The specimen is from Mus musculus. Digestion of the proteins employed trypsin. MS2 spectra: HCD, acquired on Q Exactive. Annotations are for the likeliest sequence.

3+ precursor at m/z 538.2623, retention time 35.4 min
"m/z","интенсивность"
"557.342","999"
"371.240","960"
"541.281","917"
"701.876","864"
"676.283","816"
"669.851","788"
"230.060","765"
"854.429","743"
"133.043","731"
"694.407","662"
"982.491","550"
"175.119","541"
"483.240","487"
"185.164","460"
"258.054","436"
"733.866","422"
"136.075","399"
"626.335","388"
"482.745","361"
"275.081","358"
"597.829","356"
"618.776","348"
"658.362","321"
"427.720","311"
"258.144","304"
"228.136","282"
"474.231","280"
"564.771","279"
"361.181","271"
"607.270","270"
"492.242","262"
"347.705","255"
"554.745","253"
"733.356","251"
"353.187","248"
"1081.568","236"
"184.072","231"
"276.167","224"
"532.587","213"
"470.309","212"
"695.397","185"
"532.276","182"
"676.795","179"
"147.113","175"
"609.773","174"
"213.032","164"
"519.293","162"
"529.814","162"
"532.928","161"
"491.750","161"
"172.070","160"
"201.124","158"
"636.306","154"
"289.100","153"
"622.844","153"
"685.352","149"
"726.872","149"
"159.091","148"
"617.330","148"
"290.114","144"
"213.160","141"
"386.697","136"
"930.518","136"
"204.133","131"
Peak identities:
  133.043 a1
  175.119 y1
  185.164 internal LV-CO
  213.160 internal LV
  228.136 internal VQ
  258.054 b2-NH3
  258.144 internal SGL
  275.081 b2
  347.705 y6^2
  371.240 y3
  427.720 y7^2
  470.309 y4
  482.745 y8-H2O^2
  483.240 y8-NH3^2
  491.750 y8^2
  532.276 y9-H2O^2
  532.587 prec-NH3^3
  541.281 y9^2
  557.342 y5
  597.829 y10^2
  617.330 y11-H2O^2
  626.335 y11^2
  669.851 y12^2
  694.407 y6
  726.872 y13^2
  854.429 y7
  982.491 y8
  1081.568 y9
Hits:
- C(+57.02)NSGLVQC(+57.02)HSVPVR | 0.99
Mods: carbamidomethylation on C1 and carbamidomethylation on C8
Chemical formula: C65H109N23O21S2
Theoretical neutral mass: 1611.7610 Da
Precursor error: +2.5 ppm
Explained intensity: 57%
Bonds covered: 12 of 13
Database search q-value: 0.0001
Protein's organism: Mus musculus
Measured neutral mass: 1611.765 Da
Stretches of unproven order: P12-V13